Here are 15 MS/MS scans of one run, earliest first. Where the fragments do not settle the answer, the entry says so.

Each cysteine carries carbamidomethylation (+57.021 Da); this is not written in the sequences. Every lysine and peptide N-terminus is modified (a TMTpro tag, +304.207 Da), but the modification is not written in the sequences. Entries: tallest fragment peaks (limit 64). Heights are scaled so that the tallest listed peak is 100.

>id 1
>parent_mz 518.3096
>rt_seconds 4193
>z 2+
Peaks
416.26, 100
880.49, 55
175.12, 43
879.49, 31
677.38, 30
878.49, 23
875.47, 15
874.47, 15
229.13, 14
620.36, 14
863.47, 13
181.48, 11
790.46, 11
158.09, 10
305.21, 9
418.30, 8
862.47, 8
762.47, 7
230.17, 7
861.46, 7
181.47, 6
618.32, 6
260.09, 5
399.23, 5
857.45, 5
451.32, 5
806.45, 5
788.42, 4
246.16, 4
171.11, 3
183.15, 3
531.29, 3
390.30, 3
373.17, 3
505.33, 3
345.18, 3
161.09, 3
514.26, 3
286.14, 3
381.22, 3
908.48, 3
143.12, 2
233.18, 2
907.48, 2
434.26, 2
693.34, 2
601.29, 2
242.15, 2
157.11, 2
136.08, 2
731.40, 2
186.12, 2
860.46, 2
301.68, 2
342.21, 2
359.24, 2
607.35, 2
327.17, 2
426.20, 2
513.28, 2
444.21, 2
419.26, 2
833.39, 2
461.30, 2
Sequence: LSN(deam)GLAR (0.99)
PTMs: deamidation on N3 | Cleavages seen: 6 of 6 | Residues whose order the peaks leave open: none
Fragment ions:
  416.26 y4
  175.12 y1
  677.38 b4
  229.13 y2-NH3
  620.36 b3
  790.46 b5
  158.09 y1-NH3
  305.21 whole tag
  418.30 b1
  762.47 a5
  618.32 y6
  260.09 int. SN(deam)G
  399.23 y4-NH3
  246.16 y2
  171.11 int. GL
  531.29 y5
  390.30 a1
  373.17 int. SN(deam)GL
  505.33 b2
  514.26 y5-NH3
  286.14 int. N(deam)GL
  143.12 int. GL-CO
  601.29 y6-NH3
  242.15 int. GLA
  157.11 y1-H2O
  342.21 y3-NH3
  359.24 y3

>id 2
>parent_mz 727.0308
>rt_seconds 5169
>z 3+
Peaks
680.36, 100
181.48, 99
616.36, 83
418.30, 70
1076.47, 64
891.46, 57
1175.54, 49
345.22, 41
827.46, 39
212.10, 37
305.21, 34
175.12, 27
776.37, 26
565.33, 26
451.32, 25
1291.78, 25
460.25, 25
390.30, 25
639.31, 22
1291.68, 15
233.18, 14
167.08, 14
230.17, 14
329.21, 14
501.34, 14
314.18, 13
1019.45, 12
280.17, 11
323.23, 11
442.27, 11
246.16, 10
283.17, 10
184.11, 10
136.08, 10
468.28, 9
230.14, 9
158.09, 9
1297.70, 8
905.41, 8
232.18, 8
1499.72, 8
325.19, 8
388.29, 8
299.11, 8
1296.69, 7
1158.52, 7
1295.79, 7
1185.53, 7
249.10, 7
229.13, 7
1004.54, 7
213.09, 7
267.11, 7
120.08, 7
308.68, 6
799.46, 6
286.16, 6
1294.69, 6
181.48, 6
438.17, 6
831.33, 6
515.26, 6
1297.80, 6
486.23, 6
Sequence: IM(ox)DPNIVGNEH(ox)YDVAR (0.30)
Fragment ions:
  680.36 b3
  616.36 b3-CH4SO
  418.30 b1
  1076.47 y9
  891.46 b5
  1175.54 y10
  345.22 y3
  827.46 b5-CH4SO
  212.10 int. PN
  305.21 whole tag
  175.12 y1
  776.37 y6
  565.33 b2
  460.25 y4
  390.30 a1
  501.34 b2-CH4SO
  1019.45 y8
  246.16 y2
  184.11 int. PN-CO
  136.08 Imm-Y
  158.09 y1-NH3
  905.41 y7
  1499.72 y13
  325.19 int. PNI
  1158.52 y10-NH3
  229.13 y2-NH3
  1004.54 b6
  213.09 int. DP

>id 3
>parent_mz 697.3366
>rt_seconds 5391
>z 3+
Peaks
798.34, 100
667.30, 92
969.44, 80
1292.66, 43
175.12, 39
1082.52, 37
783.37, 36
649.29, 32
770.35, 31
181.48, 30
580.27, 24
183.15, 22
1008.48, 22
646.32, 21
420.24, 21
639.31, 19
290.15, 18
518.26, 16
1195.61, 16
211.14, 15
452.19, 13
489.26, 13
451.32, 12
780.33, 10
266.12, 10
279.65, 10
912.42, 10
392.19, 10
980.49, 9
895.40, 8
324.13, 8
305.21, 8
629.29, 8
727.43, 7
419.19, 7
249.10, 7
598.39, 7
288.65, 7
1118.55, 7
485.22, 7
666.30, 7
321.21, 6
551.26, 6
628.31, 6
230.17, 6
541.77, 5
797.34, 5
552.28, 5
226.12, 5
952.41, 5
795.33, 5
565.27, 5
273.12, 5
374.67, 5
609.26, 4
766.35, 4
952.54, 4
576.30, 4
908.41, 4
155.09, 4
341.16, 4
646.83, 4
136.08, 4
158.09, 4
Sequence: DCSMPLIGEHQVEDR (0.99)
PTMs: only the fixed ones | Cleavages seen: 14 of 14 | Peptide ends: one end was not made by the enzyme | Residues whose order the peaks leave open: none
Fragment ions:
  798.34 b4
  667.30 b3
  969.44 y8
  1292.66 y11
  175.12 y1
  1082.52 y9
  783.37 y6
  649.29 b3-H2O
  770.35 a4
  580.27 b2
  183.15 int. PL-CO
  1008.48 b6
  646.32 y5
  420.24 b1
  639.31 a3
  290.15 y2
  518.26 y4
  1195.61 y10
  211.14 int. PL
  452.19 int. GEHQ
  780.33 b4-H2O
  266.12 int. HQ
  912.42 y7
  392.19 y6++
  980.49 a6
  895.40 b5
  324.13 int. GEH
  305.21 whole tag
  629.29 y5-NH3
  419.19 y3
  485.22 y8++
  628.31 y5-H2O
  541.77 y9++
  552.28 a2
  952.41 y8-NH3
  273.12 y2-NH3
  766.35 y6-NH3
  646.83 y11++
  158.09 y1-NH3

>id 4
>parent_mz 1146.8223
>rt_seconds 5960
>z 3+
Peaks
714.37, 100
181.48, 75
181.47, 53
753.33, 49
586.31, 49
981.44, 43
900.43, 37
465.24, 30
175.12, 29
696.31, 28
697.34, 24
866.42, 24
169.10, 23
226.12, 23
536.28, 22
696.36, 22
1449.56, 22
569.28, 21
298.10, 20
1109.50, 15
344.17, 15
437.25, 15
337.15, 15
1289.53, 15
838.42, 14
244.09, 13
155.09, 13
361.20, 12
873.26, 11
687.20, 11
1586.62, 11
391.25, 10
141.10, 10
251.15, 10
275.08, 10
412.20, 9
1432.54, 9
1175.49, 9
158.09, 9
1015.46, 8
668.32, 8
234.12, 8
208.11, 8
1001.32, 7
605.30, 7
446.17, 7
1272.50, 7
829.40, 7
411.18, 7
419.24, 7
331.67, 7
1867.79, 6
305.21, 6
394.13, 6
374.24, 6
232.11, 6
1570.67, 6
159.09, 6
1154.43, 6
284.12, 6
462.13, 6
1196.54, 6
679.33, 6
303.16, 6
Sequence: CACGLDQSCVDPALHCNCDADQPQWR as its M+1 isotope (0.99)
PTMs: only the fixed ones | Cleavages seen: 20 of 25 | Residues whose order the peaks leave open: C9-D11, P12-L14, P23-Q24
Fragment ions:
  714.37 y5
  753.33 b4
  586.31 y4
  981.44 b6
  900.43 y7
  465.24 b1
  175.12 y1
  696.31 b3
  697.34 y5-NH3
  866.42 b5
  169.10 int. PA
  226.12 int. QP
  536.28 b2
  1449.56 y11
  569.28 y4-NH3
  298.10 int. HC
  1109.50 b7
  344.17 y2-NH3
  437.25 a1
  1289.53 y10
  838.42 a5
  244.09 int. DQ
  361.20 y2
  1586.62 y12
  141.10 int. PA-CO
  251.15 int. LH
  275.08 int. CN
  412.20 int. PQW
  1432.54 y11-NH3
  1175.49 y9
  158.09 y1-NH3
  1015.46 y8
  668.32 a3
  446.17 int. CGLD
  1272.50 y10-NH3
  829.40 y6
  411.18 int. LHC
  419.24 int. PALH
  1867.79 y15
  305.21 whole tag
  1570.67 b11
  159.09 Imm-W
  284.12 int. DPA
  462.13 int. CDAD
  1196.54 b8

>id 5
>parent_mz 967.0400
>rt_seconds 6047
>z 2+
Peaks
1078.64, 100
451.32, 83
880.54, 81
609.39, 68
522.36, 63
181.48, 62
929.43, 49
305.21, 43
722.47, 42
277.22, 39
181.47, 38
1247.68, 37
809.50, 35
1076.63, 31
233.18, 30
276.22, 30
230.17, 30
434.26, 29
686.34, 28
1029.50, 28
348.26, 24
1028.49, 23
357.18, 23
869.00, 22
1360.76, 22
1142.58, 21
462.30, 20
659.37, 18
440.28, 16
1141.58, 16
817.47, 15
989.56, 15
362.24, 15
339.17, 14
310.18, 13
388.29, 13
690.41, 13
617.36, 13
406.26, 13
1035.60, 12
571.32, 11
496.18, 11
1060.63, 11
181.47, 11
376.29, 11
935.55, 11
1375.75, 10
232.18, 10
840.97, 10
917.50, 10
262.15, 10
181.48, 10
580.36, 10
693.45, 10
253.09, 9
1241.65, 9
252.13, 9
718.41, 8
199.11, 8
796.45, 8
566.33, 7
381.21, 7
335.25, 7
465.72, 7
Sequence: EHDQDVLVLEK (0.90)
PTMs: only the fixed ones | Cleavages seen: 9 of 10 | Residues whose order the peaks leave open: Q4-D5
Fragment ions:
  451.32 y1
  929.43 b5
  305.21 whole tag
  434.26 b1
  686.34 b3
  1029.50 b6 iso1
  1028.49 b6
  1142.58 b7 iso1
  1141.58 b7
  406.26 a1
  571.32 b2
  580.36 y2
  693.45 y3

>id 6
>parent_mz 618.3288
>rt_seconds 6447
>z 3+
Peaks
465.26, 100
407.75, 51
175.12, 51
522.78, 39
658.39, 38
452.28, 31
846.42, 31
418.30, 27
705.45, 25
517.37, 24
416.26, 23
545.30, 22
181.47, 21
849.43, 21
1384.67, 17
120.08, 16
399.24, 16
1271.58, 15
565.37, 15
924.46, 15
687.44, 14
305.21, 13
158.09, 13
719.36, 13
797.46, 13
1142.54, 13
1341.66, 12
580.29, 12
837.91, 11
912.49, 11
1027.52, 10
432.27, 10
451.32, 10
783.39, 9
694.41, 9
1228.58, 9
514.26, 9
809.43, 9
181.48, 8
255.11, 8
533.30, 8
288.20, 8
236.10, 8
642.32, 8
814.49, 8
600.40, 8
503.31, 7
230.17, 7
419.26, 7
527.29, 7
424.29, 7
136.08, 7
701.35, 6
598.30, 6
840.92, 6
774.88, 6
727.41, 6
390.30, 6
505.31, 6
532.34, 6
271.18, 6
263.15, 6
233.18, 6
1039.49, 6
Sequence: FLEDDDRLEQIR (0.99)
PTMs: only the fixed ones | Cleavages seen: 11 of 11 | Peptide ends: one end was not made by the enzyme | Residues whose order the peaks leave open: none
Fragment ions:
  465.26 y7++
  407.75 y6++
  175.12 y1
  522.78 y8++
  658.39 y5
  452.28 b1
  416.26 y3
  545.30 y4
  1384.67 y11-NH3
  120.08 Imm-F
  399.24 y3-NH3
  1271.58 y10-NH3
  565.37 b2
  924.46 b5
  305.21 whole tag
  158.09 y1-NH3
  719.36 b9++
  797.46 y6-NH3
  1142.54 y9-NH3
  580.29 y9++
  912.49 y7-NH3
  1027.52 y8-NH3
  783.39 b10++
  694.41 b3
  514.26 y8-NH3++
  809.43 b4
  288.20 y2
  814.49 y6
  527.29 y4-H2O
  424.29 a1
  701.35 y11++
  598.30 b7++
  774.88 b10-NH3++
  271.18 y2-NH3
  1039.49 b6

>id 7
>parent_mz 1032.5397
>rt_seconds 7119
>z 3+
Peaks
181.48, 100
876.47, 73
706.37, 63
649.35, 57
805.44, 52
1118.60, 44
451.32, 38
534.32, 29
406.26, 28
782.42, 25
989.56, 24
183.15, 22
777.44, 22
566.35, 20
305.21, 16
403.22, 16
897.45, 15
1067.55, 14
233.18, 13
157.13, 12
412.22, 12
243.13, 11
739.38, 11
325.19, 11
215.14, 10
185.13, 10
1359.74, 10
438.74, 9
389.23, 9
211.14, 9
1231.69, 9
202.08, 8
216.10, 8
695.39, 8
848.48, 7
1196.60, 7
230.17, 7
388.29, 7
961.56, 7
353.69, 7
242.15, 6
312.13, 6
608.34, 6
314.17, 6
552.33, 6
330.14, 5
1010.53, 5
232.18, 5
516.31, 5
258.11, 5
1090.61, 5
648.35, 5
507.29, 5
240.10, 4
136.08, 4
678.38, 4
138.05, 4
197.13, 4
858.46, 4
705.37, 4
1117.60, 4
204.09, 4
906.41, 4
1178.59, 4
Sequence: TQDGVALEIQPLNSQEGLDSEDK as its M+1 isotope (0.99)
PTMs: only the fixed ones | Cleavages seen: 18 of 22 | Residues whose order the peaks leave open: P11-Q15
Fragment ions:
  876.47 b6
  706.37 b4
  649.35 b3
  805.44 b5
  1118.60 b8
  451.32 y1
  534.32 b2
  406.26 b1
  782.42 y4
  989.56 b7
  183.15 int. PL-CO
  777.44 a5
  566.35 y2
  305.21 whole tag
  897.45 y5
  1067.55 y7
  157.13 int. AL-CO
  412.22 int. PLNS
  243.13 int. LE
  325.19 int. PLN
  215.14 int. LE-CO
  185.13 int. AL
  1359.74 b10
  211.14 int. PL
  1231.69 b9
  202.08 int. NS
  216.10 int. SQ
  695.39 y3
  848.48 a6
  1196.60 y8
  961.56 a7
  242.15 int. IQ
  312.13 int. NSQ-H2O
  314.17 int. ALE
  330.14 int. NSQ
  1010.53 y6
  516.31 b2-H2O
  258.11 int. QE
  1090.61 a8
  240.10 int. QE-H2O
  678.38 a4
  858.46 b6-H2O
  1178.59 y8-H2O

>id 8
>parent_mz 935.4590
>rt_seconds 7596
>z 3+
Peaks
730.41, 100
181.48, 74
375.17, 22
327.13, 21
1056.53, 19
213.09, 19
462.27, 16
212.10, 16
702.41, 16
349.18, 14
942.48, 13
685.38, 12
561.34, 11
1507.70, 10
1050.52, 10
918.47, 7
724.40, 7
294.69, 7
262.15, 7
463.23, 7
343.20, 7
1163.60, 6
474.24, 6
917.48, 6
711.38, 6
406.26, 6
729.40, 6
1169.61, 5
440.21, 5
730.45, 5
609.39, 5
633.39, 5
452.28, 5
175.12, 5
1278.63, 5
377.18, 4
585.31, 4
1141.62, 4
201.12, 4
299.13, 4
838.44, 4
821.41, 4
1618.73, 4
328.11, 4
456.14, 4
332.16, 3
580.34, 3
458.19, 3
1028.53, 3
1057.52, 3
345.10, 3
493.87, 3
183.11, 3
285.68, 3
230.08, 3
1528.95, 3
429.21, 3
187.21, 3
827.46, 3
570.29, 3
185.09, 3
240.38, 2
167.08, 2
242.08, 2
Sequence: TD(-h2o)LNPDNLQGGDDLDPNYVLSSR (0.80)
Fragment ions:
  730.41 b4
  375.17 int. PNY
  327.13 int. NPD
  1056.53 b7
  213.09 int. PD
  462.27 y4
  212.10 int. NP
  702.41 a4
  349.18 y3
  942.48 b6
  561.34 y5
  1507.70 y14
  1050.52 y9
  918.47 y8-NH3
  724.40 y6
  262.15 y2
  1163.60 y10
  474.24 int. PNYV
  917.48 y8-H2O
  406.26 b1
  1169.61 b8
  440.21 int. LNPD
  175.12 y1
  1278.63 y11
  377.18 int. NYV
  1141.62 a8
  201.12 int. LS
  838.44 y7
  821.41 y7-NH3
  1618.73 y15-NH3
  332.16 y3-NH3
  1028.53 a7
  345.10 int. GGDD
  183.11 int. LS-H2O
  230.08 int. DN
  827.46 b5
  185.09 int. PD-CO

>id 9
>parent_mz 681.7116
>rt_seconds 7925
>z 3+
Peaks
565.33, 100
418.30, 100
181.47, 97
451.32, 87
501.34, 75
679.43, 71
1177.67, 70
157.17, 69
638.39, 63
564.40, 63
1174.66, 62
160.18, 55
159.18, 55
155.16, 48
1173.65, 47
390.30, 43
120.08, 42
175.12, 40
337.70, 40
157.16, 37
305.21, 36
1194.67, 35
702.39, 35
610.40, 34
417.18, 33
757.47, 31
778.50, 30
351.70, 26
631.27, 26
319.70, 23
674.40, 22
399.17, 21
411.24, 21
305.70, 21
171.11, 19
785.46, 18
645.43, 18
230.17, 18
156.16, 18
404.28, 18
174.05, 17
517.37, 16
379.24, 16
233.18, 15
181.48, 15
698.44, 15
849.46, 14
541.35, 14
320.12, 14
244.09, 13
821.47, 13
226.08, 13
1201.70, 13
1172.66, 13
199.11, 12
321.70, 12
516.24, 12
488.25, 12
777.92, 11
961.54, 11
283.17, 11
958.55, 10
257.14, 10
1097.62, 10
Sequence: IM(ox)HFPTW(diox)VDLK (0.85)
PTMs: oxidation on M2 and dioxidation on W7 | Cleavages seen: 9 of 10 | Residues whose order the peaks leave open: T6-W7
Fragment ions:
  565.33 b2
  418.30 b1
  451.32 y1
  501.34 b2-CH4SO
  679.43 y3
  638.39 b3-CH4SO
  564.40 y2
  390.30 a1
  120.08 Imm-F
  305.21 whole tag
  1194.67 y7
  702.39 b3
  417.18 int. PTW(diox)
  778.50 y4
  351.70 b3++
  631.27 int. PTW(diox)VD
  674.40 a3
  399.17 int. PTW(diox)-H2O
  785.46 b4-CH4SO
  849.46 b4
  821.47 a4
  516.24 int. PTW(diox)V
  1097.62 y6

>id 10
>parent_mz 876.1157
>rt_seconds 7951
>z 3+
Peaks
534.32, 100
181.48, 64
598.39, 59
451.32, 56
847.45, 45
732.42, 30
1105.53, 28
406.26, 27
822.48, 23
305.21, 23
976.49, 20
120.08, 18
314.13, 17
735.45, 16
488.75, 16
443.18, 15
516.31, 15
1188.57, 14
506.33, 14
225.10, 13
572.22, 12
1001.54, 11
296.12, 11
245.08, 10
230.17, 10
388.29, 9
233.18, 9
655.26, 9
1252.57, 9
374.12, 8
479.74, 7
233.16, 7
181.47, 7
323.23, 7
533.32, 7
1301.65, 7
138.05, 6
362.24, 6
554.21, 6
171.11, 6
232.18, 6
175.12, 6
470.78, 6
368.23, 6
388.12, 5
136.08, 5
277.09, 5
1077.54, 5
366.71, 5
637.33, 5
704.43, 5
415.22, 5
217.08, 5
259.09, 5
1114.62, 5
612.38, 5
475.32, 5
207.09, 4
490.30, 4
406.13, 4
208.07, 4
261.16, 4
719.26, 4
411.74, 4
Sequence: not identified

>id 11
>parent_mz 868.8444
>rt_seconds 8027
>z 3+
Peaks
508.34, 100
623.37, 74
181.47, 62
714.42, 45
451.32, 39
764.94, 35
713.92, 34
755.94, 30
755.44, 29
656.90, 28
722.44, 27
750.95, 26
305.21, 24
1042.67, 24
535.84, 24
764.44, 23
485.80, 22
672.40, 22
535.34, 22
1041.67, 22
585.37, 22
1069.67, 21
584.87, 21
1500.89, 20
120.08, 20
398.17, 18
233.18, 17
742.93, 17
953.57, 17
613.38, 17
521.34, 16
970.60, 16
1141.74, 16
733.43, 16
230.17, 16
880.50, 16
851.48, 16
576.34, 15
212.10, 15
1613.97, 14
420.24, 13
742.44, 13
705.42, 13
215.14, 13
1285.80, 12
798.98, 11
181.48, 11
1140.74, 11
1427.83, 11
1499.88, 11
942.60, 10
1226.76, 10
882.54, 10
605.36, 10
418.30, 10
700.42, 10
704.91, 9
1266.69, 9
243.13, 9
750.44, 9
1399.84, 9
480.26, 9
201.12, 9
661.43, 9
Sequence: DRLPLAVVGSNTIIEVN(deam)GK (0.99)
PTMs: deamidation on N17 | Cleavages seen: 14 of 18 | Residues whose order the peaks leave open: L3-A6
Fragment ions:
  508.34 y2
  623.37 y3
  714.42 b11++ iso1
  451.32 y1
  764.94 b12++ iso1
  713.92 b11++
  755.94 b12-H2O++ iso1
  755.44 b12-H2O++
  656.90 b10++
  722.44 y4
  305.21 whole tag
  1042.67 a7 iso1
  535.84 b7++ iso1
  764.44 b12++
  485.80 b6++
  672.40 b3-NH3
  535.34 b7++
  1041.67 a7
  585.37 b8++ iso1
  1069.67 b7
  584.87 b8++
  953.57 b6-NH3
  613.38 b9++
  970.60 b6
  851.48 y5
  576.34 b2
  420.24 b1
  705.42 y4-NH3
  215.14 int. TI
  942.60 a6
  882.54 b5-NH3
  605.36 y3-H2O
  704.91 b11-H2O++
  243.13 int. IE
  661.43 a3

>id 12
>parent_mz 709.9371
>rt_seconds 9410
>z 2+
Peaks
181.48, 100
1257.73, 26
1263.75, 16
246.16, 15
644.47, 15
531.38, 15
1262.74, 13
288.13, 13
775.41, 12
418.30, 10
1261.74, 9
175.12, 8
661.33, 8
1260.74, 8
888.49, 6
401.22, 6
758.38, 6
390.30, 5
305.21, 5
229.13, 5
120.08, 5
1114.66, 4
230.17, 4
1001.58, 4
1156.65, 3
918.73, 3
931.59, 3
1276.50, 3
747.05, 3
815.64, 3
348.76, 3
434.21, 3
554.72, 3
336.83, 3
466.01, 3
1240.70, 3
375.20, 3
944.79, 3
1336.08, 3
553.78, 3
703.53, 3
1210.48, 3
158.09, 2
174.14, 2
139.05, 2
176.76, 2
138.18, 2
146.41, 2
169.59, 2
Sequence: LLLPW(kyn)LEAR (0.90)
PTMs: oxidation to kynurenine on W5 | Cleavages seen: 7 of 8 | Residues whose order the peaks leave open: P4-W5
Fragment ions:
  246.16 y2
  644.47 b3
  531.38 b2
  775.41 y6
  418.30 b1
  175.12 y1
  661.33 y5-NH3
  888.49 y7
  401.22 int. LPW(kyn)
  758.38 y6-NH3
  390.30 a1
  305.21 whole tag
  229.13 y2-NH3
  1001.58 y8
  931.59 b5
  375.20 y3
  158.09 y1-NH3

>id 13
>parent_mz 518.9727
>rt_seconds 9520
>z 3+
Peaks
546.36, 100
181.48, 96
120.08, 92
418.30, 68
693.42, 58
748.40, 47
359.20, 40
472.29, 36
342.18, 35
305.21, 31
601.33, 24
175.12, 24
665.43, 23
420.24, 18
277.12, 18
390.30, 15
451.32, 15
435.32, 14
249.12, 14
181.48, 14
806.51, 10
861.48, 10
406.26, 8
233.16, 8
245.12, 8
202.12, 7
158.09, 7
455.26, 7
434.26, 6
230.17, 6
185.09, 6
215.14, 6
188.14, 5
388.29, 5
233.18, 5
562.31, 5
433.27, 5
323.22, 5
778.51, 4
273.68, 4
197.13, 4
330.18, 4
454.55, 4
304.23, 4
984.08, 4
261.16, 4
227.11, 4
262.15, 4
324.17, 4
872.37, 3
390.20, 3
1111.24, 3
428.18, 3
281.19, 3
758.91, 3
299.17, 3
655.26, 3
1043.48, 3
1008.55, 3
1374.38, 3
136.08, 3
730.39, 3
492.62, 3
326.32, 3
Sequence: LQFLFELPSR as its M+1 isotope (0.99)
PTMs: only the fixed ones | Cleavages seen: 9 of 9 | Residues whose order the peaks leave open: none
Fragment ions:
  546.36 b2
  120.08 Imm-F
  418.30 b1
  693.42 b3
  748.40 y6
  359.20 y3
  472.29 y4
  342.18 y3-NH3
  305.21 whole tag
  601.33 y5
  175.12 y1
  665.43 a3
  277.12 int. FE
  390.30 a1
  249.12 int. FE-CO
  806.51 b4
  861.48 y7
  233.16 int. FL-CO
  245.12 y2-NH3
  158.09 y1-NH3
  455.26 y4-NH3
  185.09 int. PS
  778.51 a4
  261.16 int. FL
  262.15 y2
  390.20 int. LFE
  1008.55 y8
  730.39 y6-H2O

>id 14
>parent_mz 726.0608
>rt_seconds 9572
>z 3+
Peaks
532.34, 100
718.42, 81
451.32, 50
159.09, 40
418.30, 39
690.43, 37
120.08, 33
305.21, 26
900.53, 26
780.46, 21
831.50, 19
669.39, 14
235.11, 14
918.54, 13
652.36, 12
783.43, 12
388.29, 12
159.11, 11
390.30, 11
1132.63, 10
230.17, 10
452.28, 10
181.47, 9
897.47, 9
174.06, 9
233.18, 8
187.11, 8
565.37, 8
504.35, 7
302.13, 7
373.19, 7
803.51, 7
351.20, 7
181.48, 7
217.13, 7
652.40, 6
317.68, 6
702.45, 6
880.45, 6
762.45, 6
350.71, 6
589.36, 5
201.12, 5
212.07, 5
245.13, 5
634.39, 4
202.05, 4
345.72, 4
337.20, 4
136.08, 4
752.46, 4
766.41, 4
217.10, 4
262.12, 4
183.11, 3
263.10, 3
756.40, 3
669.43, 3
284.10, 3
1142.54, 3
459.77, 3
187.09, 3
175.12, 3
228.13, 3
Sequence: LNWLSVDFNNW(diox)K (0.90)
PTMs: dioxidation on W11 | Cleavages seen: 10 of 11 | Residues whose order the peaks leave open: V6-D7
Fragment ions:
  532.34 b2
  718.42 b3
  451.32 y1
  159.09 Imm-W
  418.30 b1
  690.43 a3
  120.08 Imm-F
  305.21 whole tag
  900.53 b5-H2O
  831.50 b4
  669.39 y2
  235.11 int. DF-CO
  918.54 b5
  652.36 y2-NH3
  783.43 y3
  159.11 int. SV-CO
  390.30 a1
  1132.63 b7
  897.47 y4
  187.11 int. SV
  504.35 a2
  302.13 int. SVD
  803.51 a4
  880.45 y4-NH3
  201.12 int. LS
  766.41 y3-NH3
  262.12 int. FN
  183.11 int. LS-H2O
  263.10 int. DF
  1142.54 y6-NH3

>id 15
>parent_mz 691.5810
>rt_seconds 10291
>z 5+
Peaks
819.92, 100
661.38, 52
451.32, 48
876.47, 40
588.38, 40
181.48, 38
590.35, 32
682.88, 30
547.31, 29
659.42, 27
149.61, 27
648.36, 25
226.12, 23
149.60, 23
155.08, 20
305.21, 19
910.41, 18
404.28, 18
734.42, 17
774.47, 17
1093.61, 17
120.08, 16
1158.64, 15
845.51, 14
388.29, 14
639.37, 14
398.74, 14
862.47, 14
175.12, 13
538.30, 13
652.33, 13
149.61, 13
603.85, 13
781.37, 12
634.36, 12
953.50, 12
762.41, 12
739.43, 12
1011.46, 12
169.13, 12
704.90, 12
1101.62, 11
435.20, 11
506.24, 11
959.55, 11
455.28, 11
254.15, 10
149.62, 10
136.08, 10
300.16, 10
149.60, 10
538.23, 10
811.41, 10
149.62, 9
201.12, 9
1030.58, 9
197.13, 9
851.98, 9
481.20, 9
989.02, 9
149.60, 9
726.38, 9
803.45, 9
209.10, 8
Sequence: VADALANAAGHLDDLPGALSALS(-h2o)DLHAHK (0.50) / VADALANAAGHLDDLPGALSALSD(-h2o)LHAHK (0.40)
These differ only in where the modification sits.
Fragment ions (best match):
  819.92 b14++
  661.38 b4
  451.32 y1
  876.47 b15++
  588.38 y2
  590.35 b3
  682.88 y10++
  547.31 y7++
  659.42 y3
  648.36 b11++
  226.12 int. PGA
  155.08 int. PG
  305.21 whole tag
  404.28 b1
  774.47 b5
  1093.61 y7
  1158.64 b10
  845.51 b6
  639.37 y9++
  398.74 y4++
  538.30 y7-H2O++
  603.85 y8++
  953.50 b17++
  762.41 b13++
  739.43 y11++
  704.90 b12++
  1101.62 b9
  435.20 int. S(-h2o)DLH
  959.55 b7
  455.28 y5++
  254.15 int. ALS(-h2o)
  300.16 int. DAL
  811.41 b14-NH3++
  201.12 int. LS
  1030.58 b8
  851.98 y14++
  481.20 int. HLDD
  989.02 b18++
  803.45 y13++
  209.10 int. HA

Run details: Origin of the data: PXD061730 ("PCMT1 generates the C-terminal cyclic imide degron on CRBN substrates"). The study's record names Homo sapiens and Mus musculus. Experimental condition: run type: fraction series; material: hippocampus; tmt channels: wild type and Crbn knockout mice (4 each); fraction: 14. The proteins underwent trypsin digestion. Fragmentation by HCD; spectra measured on Orbitrap Eclipse.